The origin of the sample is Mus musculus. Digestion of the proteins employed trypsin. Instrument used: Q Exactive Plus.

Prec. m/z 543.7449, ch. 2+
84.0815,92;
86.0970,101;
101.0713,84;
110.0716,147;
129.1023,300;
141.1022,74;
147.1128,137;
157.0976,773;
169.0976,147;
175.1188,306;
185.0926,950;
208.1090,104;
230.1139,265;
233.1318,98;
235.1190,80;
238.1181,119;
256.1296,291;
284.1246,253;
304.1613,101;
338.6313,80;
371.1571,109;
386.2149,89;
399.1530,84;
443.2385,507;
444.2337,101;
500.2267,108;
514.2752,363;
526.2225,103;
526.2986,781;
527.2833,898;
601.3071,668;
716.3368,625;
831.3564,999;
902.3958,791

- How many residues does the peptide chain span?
  Its length is 12 residues.

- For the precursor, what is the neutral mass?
  A neutral mass of 1085.475 Da follows from (m/z − 1.00728) × 2.

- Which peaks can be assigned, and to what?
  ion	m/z
int(PA-CO)	141.1022
a2	157.0976
int(PA)	169.0976
y1	175.1188
b2	185.0926
b3-H2O	238.1181
b3	256.1296
int(PAD)	284.1246
b4	371.1571
y4	386.2149
int(PADD)	399.1530
y5	443.2385
y11^2	500.2267
y6	514.2752
y7	601.3071
y8	716.3368
y9	831.3564
y10	902.3958

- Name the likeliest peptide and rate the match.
  SPADDSAGPGGR (99%)

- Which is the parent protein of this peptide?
  DOMON domain-containing protein FRRS1L (Frrs1l, B1AXV0), residues 29 to 40.

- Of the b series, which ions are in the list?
  b2, b3 and b4.

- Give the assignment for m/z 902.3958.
  The signal at m/z 902.3958 corresponds to y10, namely the last 10 residues (ADDSAGPGGR), charge 1+.